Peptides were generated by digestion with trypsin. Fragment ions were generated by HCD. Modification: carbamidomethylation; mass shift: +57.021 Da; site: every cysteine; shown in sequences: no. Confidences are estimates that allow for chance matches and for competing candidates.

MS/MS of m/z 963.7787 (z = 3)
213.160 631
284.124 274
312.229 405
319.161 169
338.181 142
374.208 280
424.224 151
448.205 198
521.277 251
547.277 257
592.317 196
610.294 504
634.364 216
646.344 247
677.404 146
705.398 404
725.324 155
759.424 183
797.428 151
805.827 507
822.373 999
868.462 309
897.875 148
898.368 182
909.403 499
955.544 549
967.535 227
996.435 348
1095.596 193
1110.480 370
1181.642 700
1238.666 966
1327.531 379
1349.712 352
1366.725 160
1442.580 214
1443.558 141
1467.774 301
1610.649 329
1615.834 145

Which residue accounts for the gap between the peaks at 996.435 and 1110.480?
Gap 114.045: asparagine (N), residue mass 114.043.

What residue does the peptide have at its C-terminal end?
Arginine, symbol R.

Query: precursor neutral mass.
That works out to 2888.314 Da: (m/z − 1.00728) × 3.

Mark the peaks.
internal-PAD = 284.124 | y2 = 338.181 | internal-PIY = 374.208 | internal-IYF = 424.224 | internal-PIYF = 521.277 | b5 = 592.317 | y5 = 610.294 | internal-PIYFI = 634.364 | a6 = 677.404 | b6 = 705.398 | y6 = 725.324 | internal-PIYFIY = 797.428 | y15++ = 805.827 | y7 = 822.373 | b7 = 868.462 | y17++ = 897.875 | y8 = 909.403 | b8 = 967.535 | y9 = 996.435 | b9 = 1095.596 | y10 = 1110.480 | y12 = 1327.531 | y13 = 1442.580 | y15 = 1610.649

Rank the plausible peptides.
- APIYFIYVQPSPADGCNSSPDNSAYR [99%]
Another precursor seems to contribute: LVVFTQGPEPVIVVEGDK, charge 2, m/z 963.53; its peaks: b2 = 213.160 | b3 = 312.229 | y3 = 319.161 | y4 = 448.205 | y6 = 646.344 | y7 = 759.424 | y9 = 955.544 | y11 = 1181.642 | y12 = 1238.666 | y13 = 1366.725 | y14 = 1467.774